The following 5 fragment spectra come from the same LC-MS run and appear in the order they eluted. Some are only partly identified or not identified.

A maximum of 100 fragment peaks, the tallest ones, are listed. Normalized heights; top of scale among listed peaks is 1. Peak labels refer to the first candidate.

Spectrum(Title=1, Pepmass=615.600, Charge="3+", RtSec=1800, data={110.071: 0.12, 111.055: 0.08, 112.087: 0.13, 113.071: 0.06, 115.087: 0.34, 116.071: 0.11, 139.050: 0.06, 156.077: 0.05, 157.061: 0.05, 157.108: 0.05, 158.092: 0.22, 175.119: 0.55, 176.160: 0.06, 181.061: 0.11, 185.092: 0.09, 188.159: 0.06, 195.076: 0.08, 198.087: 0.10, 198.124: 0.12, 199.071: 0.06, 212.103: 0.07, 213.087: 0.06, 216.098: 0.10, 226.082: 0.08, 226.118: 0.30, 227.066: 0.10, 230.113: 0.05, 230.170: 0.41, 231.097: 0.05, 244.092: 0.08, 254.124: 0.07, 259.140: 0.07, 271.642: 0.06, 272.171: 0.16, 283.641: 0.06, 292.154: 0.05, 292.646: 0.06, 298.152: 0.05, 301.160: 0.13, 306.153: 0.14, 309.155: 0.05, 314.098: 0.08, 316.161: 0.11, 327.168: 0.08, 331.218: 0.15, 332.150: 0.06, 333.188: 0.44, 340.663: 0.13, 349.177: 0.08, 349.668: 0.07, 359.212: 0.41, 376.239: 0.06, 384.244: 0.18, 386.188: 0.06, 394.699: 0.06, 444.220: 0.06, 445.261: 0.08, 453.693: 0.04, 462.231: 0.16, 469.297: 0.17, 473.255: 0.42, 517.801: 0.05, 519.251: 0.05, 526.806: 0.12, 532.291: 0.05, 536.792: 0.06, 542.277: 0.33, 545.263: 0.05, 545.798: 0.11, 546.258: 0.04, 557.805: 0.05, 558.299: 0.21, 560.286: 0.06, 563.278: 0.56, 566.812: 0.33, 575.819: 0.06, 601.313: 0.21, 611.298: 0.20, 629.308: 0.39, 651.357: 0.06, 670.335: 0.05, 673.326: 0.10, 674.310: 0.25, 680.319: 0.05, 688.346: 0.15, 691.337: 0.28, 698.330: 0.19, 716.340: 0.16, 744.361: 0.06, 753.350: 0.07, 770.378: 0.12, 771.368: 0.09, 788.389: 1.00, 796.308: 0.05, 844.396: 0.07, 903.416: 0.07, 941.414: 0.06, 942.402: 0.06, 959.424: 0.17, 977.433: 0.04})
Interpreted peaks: 175.119 -> y1 +R; 333.188 -> y3 +GT; 462.231 -> y4 +E; 563.278 -> y5 +T; 691.337 -> y6 +Q; 788.389 -> y7 +P; 394.699 -> y7(2+); 903.416 -> y8 +D; 359.212 -> b1 +(+229.16)-E; 473.255 -> b2 +N; 560.286 -> b3 +S; 157.108 -> y1-H2O; 158.092 -> y1-NH3; 259.140 -> y2-NH3; 316.161 -> y3-NH3; 444.220 -> y4-H2O; 545.263 -> y5-H2O; 673.326 -> y6-H2O; 674.310 -> y6-NH3; 770.378 -> y7-H2O; 771.368 -> y7-NH3; 386.188 -> y7-NH3(2+); 542.277 -> b3-H2O; 629.308 -> b4-H3PO4; 716.340 -> b5-H3PO4; 796.308 -> b5-H2O; 844.396 -> b6-H3PO4; 959.424 -> b7-H3PO4; 331.218 -> a1; 445.261 -> a2; 532.291 -> a3; 185.092 -> internal DP-CO; 198.087 -> internal SQ-H2O; 198.124 -> internal PQ-CO; 212.103 -> internal QT-H2O; 213.087 -> internal DP; 216.098 -> internal SQ; 226.118 -> internal PQ; 230.113 -> internal QT; 231.097 -> internal TE; 244.092 -> internal QD; 309.155 -> internal PQT-H2O; 327.168 -> internal PQT; 112.087 -> immonium R-NH3; 230.170 -> intact tag
Potential peptides:
- (+229.16)-ENSS(+79.97)SQDPQTEGTR: 0.45
- (+229.16)-ENS(+79.97)SSQDPQTEGTR: 0.25
- (+229.16)-ENSSS(+79.97)QDPQTEGTR: 0.25
The doubt is over which residue is modified.
Measured neutral mass: 1843.778 Da

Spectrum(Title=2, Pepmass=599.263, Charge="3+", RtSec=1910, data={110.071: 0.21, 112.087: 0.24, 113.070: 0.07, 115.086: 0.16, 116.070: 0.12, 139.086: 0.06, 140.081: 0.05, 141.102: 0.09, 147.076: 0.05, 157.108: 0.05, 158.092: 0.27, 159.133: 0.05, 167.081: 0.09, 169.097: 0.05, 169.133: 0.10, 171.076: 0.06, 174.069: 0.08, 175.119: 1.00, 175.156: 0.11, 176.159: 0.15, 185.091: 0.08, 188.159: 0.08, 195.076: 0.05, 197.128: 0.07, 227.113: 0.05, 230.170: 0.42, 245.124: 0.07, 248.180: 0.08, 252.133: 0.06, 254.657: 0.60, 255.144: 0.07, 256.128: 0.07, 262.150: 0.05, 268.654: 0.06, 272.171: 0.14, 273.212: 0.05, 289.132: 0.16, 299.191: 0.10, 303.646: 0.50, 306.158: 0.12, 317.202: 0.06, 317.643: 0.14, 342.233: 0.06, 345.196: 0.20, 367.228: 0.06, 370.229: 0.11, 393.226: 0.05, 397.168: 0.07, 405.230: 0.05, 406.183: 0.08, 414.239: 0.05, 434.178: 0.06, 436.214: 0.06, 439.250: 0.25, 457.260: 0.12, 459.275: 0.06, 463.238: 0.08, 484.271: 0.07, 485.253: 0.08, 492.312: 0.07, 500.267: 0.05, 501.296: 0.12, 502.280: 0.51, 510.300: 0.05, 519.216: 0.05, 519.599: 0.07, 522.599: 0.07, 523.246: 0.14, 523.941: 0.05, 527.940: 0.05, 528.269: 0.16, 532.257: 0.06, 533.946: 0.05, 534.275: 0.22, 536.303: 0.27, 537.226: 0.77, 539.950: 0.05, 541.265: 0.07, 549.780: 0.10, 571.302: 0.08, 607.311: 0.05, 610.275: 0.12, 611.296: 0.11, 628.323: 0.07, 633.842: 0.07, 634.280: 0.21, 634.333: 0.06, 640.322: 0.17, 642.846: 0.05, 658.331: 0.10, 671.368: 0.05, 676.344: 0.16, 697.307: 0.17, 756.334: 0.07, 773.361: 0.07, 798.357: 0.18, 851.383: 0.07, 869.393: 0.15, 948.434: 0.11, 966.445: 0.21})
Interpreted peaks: 175.119 -> y1 +R; 306.158 -> y2 +M; 405.230 -> y3 +V; 502.280 -> y4 +P; 345.196 -> b1 +(+229.16)-D; 501.296 -> b2 +R; 157.108 -> y1-H2O; 158.092 -> y1-NH3; 289.132 -> y2-NH3; 485.253 -> y4-NH3; 571.302 -> y5-H3PO4; 658.331 -> y6-H3PO4; 773.361 -> y7-H3PO4; 484.271 -> b2-NH3; 671.368 -> b4-H3PO4; 414.239 -> b5-H3PO4(2+); 317.202 -> a1; 112.087 -> immonium R-NH3; 230.170 -> intact tag
Potential peptides:
- (+229.16)-DRTS(+79.97)RDSS(+79.97)PVMR: 0.55
- (+229.16)-DRT(+79.97)SRDSS(+79.97)PVMR: 0.35
The doubt is over which residue is modified.
Measured neutral mass: 1794.767 Da

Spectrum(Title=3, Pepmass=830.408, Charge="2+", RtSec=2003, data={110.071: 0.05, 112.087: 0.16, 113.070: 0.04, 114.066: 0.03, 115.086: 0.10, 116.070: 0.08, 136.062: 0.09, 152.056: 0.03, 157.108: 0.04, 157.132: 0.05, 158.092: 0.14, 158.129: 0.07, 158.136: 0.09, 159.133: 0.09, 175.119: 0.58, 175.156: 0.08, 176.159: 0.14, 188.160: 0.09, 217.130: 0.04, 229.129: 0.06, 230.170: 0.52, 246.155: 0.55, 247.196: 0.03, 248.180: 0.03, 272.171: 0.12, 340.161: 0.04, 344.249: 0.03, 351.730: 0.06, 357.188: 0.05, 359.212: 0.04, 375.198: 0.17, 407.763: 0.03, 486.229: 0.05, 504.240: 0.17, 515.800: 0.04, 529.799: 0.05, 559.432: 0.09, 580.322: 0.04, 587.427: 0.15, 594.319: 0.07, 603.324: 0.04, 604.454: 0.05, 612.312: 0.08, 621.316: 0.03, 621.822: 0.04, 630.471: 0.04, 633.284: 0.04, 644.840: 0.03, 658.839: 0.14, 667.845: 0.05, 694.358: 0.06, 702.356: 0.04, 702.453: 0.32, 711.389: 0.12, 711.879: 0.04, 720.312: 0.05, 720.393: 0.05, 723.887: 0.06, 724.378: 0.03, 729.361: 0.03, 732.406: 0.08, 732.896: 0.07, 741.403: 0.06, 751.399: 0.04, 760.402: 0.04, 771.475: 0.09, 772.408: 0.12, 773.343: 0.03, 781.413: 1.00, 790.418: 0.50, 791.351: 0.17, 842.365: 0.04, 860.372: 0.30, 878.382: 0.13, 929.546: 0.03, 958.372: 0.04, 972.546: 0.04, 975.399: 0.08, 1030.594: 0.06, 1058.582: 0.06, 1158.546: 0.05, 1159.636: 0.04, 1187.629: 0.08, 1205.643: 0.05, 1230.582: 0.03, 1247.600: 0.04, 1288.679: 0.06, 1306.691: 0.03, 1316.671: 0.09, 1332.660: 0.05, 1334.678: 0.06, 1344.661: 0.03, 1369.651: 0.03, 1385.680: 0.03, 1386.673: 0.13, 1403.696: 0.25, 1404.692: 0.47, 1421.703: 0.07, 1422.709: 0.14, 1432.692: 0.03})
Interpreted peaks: 175.119 -> y1 +R; 246.155 -> y2 +A; 375.198 -> y3 +E; 504.240 -> y4 +E; 633.284 -> y5 +E; 720.312 -> y6 +S; 791.351 -> y7 +A; 587.427 -> b1 +(+229.16)-K(+229.16); 702.453 -> b2 +D; 157.108 -> y1-H2O; 158.092 -> y1-NH3; 229.129 -> y2-NH3; 357.188 -> y3-H2O; 486.229 -> y4-H2O; 773.343 -> y7-H2O; 860.372 -> y8-H3PO4; 975.399 -> y9-H3PO4; 771.475 -> b3-H3PO4; 929.546 -> b5-H3PO4; 1058.582 -> b6-H3PO4; 529.799 -> b6-H3PO4(2+); 1187.629 -> b7-H3PO4; 594.319 -> b7-H3PO4(2+); 1316.671 -> b8-H3PO4; 658.839 -> b8-H3PO4(2+); 694.358 -> b9-H3PO4(2+); 559.432 -> a1; 781.413 -> p-H3PO4(2+); 112.087 -> immonium R-NH3; 230.170 -> intact tag
Potential peptides:
- (+229.16)-K(+229.16)DS(+79.97)ASEEEAR: 0.99
Measured neutral mass: 1658.801 Da

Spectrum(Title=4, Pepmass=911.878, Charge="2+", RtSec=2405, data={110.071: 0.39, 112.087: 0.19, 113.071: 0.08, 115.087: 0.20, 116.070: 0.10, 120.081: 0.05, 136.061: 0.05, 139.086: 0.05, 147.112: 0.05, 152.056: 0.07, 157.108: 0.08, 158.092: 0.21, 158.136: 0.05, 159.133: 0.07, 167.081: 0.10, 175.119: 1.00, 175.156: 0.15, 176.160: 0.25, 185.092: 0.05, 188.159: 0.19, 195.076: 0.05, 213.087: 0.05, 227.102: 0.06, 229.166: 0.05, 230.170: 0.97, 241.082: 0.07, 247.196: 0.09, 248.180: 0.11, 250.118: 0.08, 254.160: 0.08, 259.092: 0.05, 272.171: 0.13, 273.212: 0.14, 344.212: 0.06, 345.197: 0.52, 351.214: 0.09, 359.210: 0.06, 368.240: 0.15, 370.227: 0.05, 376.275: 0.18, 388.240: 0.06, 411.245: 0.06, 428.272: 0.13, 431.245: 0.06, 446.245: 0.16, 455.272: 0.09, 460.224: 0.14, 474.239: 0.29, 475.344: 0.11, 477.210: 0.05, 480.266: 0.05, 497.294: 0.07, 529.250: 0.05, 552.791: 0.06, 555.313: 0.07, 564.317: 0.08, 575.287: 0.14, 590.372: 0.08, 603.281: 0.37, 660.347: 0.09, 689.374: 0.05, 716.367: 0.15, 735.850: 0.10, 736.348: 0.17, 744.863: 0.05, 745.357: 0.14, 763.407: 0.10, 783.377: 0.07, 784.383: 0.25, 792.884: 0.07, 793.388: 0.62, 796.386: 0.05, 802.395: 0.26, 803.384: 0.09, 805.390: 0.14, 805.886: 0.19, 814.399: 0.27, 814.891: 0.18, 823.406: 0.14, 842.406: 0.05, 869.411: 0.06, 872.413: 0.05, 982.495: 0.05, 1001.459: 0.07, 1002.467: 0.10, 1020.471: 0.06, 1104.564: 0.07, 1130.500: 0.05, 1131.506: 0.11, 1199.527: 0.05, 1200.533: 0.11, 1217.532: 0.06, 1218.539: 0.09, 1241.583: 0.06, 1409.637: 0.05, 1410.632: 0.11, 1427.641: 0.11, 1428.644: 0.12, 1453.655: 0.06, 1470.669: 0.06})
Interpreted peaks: 175.119 -> y1 +R; 428.272 -> y3 +PR; 345.197 -> b1 +(+229.16)-D; 474.239 -> b2 +E; 603.281 -> b3 +E; 716.367 -> b4 +L; 157.108 -> y1-H2O; 158.092 -> y1-NH3; 411.245 -> y3-NH3; 497.294 -> y4-H3PO4; 842.406 -> y7-H3PO4; 872.413 -> b6-H3PO4; 1001.459 -> b7-H3PO4; 1130.500 -> b8-H3PO4; 446.245 -> a2; 575.287 -> a3; 112.087 -> immonium R-NH3; 230.170 -> intact tag
Potential peptides:
- (+229.16)-DEELS(+79.97)SEES(+79.97)PRR: 0.50
- (+229.16)-DEELSS(+79.97)EES(+79.97)PRR: 0.50
The doubt is over which residue is modified.
Measured neutral mass: 1821.741 Da

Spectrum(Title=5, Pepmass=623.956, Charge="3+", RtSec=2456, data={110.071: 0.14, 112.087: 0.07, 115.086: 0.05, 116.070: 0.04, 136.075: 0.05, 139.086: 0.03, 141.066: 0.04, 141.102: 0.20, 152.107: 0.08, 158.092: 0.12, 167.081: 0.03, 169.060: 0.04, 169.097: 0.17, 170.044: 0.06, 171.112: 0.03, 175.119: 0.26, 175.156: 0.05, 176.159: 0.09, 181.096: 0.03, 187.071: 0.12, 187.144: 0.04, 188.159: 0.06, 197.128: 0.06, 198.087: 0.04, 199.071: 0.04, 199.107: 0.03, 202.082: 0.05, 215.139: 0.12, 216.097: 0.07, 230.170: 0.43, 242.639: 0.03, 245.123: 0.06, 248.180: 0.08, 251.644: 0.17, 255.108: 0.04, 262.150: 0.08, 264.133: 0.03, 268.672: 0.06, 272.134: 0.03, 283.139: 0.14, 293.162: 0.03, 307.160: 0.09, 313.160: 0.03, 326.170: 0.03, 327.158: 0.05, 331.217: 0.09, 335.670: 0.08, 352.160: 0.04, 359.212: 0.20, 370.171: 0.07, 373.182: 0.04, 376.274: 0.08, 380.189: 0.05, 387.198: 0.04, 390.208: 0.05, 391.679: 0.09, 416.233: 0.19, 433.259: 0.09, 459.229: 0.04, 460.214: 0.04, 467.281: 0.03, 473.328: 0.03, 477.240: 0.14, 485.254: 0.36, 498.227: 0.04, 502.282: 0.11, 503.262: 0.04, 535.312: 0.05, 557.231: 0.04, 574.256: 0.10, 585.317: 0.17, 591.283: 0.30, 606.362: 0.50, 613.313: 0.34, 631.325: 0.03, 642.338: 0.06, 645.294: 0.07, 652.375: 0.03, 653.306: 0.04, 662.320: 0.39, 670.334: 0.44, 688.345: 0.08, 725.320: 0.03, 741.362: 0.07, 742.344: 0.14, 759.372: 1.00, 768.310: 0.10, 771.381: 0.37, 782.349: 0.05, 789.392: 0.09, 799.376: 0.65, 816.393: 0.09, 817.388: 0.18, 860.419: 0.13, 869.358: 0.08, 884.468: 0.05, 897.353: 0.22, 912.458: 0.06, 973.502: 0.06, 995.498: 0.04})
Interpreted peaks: 175.119 -> y1 +R; 262.150 -> y2 +S; 390.208 -> y3 +Q; 477.240 -> y4 +S; 591.283 -> y5 +N; 662.320 -> y6 +A; 759.372 -> y7 +P; 380.189 -> y7(2+); 860.419 -> y8 +T; 973.502 -> y9 +L; 359.212 -> b1 +(+229.16)-E; 416.233 -> b2 +G; 768.310 -> b5 +S(+79.97)QG; 897.353 -> b6 +E; 158.092 -> y1-NH3; 245.123 -> y2-NH3; 373.182 -> y3-NH3; 459.229 -> y4-H2O; 460.214 -> y4-NH3; 574.256 -> y5-NH3; 645.294 -> y6-NH3; 741.362 -> y7-H2O; 742.344 -> y7-NH3; 485.254 -> b3-H3PO4; 613.313 -> b4-H3PO4; 670.334 -> b5-H3PO4; 799.376 -> b6-H3PO4; 912.458 -> b7-H3PO4; 331.217 -> a1; 869.358 -> a6; 141.102 -> internal PA-CO; 169.060 -> internal GE-H2O; 169.097 -> internal PA; 171.112 -> internal TP-CO; 181.096 -> internal TP-H2O; 187.071 -> internal GE; 187.144 -> internal LT-CO; 197.128 -> internal LT-H2O; 198.087 -> internal SQ-H2O; 199.107 -> internal TP; 202.082 -> internal NS; 215.139 -> internal LT; 216.097 -> internal SQ; 283.139 -> internal PAN; 370.171 -> internal PANS; 498.227 -> internal PANSQ; 112.087 -> immonium R-NH3; 230.170 -> intact tag
Potential peptides:
- (+229.16)-EGS(+79.97)QGELTPANSQSR: 0.99
Measured neutral mass: 1868.846 Da

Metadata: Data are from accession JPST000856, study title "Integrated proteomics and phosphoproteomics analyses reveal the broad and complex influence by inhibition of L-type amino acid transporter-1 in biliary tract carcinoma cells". Taxonomy: Homo sapiens. Recorded for this sample: strain: KKU-100; material: biliary tract cancer cells; extract: IMAC phosphopeptide enrichment. Protease: trypsin. Spectrometer: Q Exactive.